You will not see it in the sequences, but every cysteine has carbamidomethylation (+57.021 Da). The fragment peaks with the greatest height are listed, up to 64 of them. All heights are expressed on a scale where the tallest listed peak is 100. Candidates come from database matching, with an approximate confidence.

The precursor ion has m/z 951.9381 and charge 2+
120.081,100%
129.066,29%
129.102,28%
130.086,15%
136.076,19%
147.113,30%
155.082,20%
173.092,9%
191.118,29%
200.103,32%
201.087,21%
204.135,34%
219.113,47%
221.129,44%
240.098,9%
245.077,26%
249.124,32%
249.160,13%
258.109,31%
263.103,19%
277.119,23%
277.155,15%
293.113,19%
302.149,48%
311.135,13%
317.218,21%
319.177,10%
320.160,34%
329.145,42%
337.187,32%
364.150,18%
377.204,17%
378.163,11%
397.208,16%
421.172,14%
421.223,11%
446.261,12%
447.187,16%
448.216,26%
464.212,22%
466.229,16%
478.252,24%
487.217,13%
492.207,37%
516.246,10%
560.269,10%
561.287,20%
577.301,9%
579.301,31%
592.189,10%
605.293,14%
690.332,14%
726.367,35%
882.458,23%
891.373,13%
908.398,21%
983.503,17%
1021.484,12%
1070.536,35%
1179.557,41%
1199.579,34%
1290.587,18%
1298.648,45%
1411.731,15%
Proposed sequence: FATFEQGTIW[Dioxidation]EDELGK, probability 90%
Elemental formula: C86H123N19O30; Theoretical neutral mass: 1901.8683 Da; Precursor error: -3.5 ppm; Explained intensity: 37%; Measured neutral mass: 1901.862 Da; Order not shown by the fragments: F1-A2, F4-Q6, G7-T8
Assignments:
ion	m/z
imm(F)	120.081
y1-H2O	129.102
y1-NH3	130.086
y1	147.113
a2	191.118
y2	204.135
b2	219.113
b3-H2O	302.149
y3	317.218
b3	320.160
internal TFE	378.163
y4	446.261
y5	561.287
internal W[Dioxidation]EDE	592.189
y6	690.332
y7-NH3	891.373
y7	908.398
y8	1021.484
y10	1179.557
y11-NH3	1290.587

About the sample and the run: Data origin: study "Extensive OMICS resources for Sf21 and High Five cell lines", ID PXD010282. The study's record names Spodoptera frugiperda and Trichoplusia ni. The sample: strain: Sf21; material: cells; extract: tryptic peptides, high pH reversed-phase prefractionated; method: MaxQuant Andromeda peak list, HCD FTMS. The peptides come from proteins digested with trypsin. Charge deconvolution was applied to those fragments whose charge was readable.